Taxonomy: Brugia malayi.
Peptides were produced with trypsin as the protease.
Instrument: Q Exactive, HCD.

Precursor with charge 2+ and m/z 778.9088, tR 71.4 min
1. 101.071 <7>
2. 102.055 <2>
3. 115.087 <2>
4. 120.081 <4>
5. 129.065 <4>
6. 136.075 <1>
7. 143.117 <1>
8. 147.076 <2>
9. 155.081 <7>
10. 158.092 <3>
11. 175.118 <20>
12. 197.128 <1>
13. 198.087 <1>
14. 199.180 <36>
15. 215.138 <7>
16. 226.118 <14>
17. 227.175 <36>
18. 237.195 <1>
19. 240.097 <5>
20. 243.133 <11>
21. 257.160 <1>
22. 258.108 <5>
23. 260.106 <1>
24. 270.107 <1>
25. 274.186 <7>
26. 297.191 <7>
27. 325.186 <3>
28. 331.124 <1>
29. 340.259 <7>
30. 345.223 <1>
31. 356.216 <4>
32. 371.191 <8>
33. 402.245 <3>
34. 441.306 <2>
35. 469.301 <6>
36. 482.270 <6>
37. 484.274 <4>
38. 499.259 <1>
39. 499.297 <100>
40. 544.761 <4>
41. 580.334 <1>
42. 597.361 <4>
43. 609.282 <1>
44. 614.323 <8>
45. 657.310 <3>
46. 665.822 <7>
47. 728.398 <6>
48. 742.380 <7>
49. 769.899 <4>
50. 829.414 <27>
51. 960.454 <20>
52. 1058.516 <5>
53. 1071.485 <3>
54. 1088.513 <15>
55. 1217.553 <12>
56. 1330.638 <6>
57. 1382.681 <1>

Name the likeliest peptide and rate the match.
1. LLLEQMSQDPGAVR 99%

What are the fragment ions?
Imm-Q at 101.071, Imm-E at 102.055, GA internal at 129.065, PG internal at 155.081, y1-NH3 at 158.092, y1 at 175.118, a2 at 199.180, LE-CO internal at 215.138, PGA internal at 226.118, b2 at 227.175, EQ-H2O internal at 240.097, LE internal at 243.133, y2-NH3 at 257.160, EQ internal at 258.108, QM internal at 260.106, DPG internal at 270.107, y2 at 274.186, PGAV internal at 325.186, SQD internal at 331.124, b3 at 340.259, y3 at 345.223, LLE internal at 356.216, LEQ internal at 371.191, y4 at 402.245, a4 at 441.306, b4 at 469.301, y5-NH3 at 482.270, LLEQ internal at 484.274, y5 at 499.297, y10^2 at 544.761, b5-NH3 at 580.334, b5 at 597.361, y11^2 at 609.282, y6 at 614.323, y12-NH3^2 at 657.310, y12^2 at 665.822, b6 at 728.398, y7 at 742.380, precursor-H2O^2 at 769.899, y8 at 829.414, y9 at 960.454, b9 at 1058.516, y10-NH3 at 1071.485, y10 at 1088.513, y11 at 1217.553, y12 at 1330.638

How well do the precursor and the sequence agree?
Taking 778.9087 as the calculated m/z, the error equals +0.1 ppm.

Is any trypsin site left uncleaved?
No missed sites.

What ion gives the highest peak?
m/z 499.297: y5, the last 5 residues (PGAVR), charge 1+.